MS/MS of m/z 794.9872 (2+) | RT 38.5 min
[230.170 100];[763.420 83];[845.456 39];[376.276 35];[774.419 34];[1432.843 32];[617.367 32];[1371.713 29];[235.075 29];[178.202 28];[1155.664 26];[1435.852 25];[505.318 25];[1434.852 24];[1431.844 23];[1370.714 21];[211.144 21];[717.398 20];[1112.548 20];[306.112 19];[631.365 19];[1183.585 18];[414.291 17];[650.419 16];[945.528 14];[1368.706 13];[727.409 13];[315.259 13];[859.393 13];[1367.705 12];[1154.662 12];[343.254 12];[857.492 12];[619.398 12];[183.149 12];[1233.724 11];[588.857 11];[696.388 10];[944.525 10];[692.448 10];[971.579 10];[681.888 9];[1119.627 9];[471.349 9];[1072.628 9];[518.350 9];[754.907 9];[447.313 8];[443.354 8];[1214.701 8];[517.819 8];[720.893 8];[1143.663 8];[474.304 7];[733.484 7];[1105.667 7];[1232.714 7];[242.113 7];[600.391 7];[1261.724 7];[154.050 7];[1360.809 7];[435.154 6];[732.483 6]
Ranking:
1) K(+229.16)IEQELTAAK(+229.16) | likely
2) (+229.16)-KIEQELTAAK(+229.16) | long shot
Localization is not certain.
Source protein: Charged multivesicular body protein 4b (Chmp4b, Q9D8B3) | Protein positions: 46-55 | Neutral mass: 1587.960 Da
Peak annotations, taking the likeliest candidate:
[230.170 100] intact tag;[763.420 83] ?;[845.456 39] ?;[376.276 35] y1;[774.419 34] ?;[1432.843 32] ?;[617.367 32] ?;[1371.713 29] ?;[235.075 29] ?;[178.202 28] ?;[1155.664 26] ?;[1435.852 25] ?;[505.318 25] ?;[1434.852 24] ?;[1431.844 23] ?;[1370.714 21] ?;[211.144 21] ?;[717.398 20] ?;[1112.548 20] ?;[306.112 19] ?;[631.365 19] ?;[1183.585 18] ?;[414.291 17] ?;[650.419 16] ?;[945.528 14] ?;[1368.706 13] ?;[727.409 13] ?;[315.259 13] ?;[859.393 13] ?;[1367.705 12] ?;[1154.662 12] ?;[343.254 12] ?;[857.492 12] b5;[619.398 12] y4;[183.149 12] ?;[1233.724 11] ?;[588.857 11] ?;[696.388 10] ?;[944.525 10] ?;[692.448 10] ?;[971.579 10] y7-H2O;[681.888 9] ?;[1119.627 9] ?;[471.349 9] b2;[1072.628 9] ?;[518.350 9] y3;[754.907 9] ?;[447.313 8] y2;[443.354 8] a2;[1214.701 8] ?;[517.819 8] ?;[720.893 8] ?;[1143.663 8] ?;[474.304 7] ?;[733.484 7] ?;[1105.667 7] ?;[1232.714 7] ?;[242.113 7] ?;[600.391 7] b3;[1261.724 7] ?;[154.050 7] ?;[1360.809 7] ?;[435.154 6] ?;[732.483 6] y5

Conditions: Origin (species): Mus musculus. Liver lysed in 8 M urea/TEAB, digested with LysC and trypsin, TMT 10-plex labelled, basic pH reverse-phase fractionation into 24 fractions, each run 2 h on Easy nLC 1200 with Orbitrap Fusion Lumos, HCD MS2. Proteins were subjected to digestion with trypsin. The measurements used Orbitrap Fusion Lumos as the mass spectrometer and HCD for fragmentation.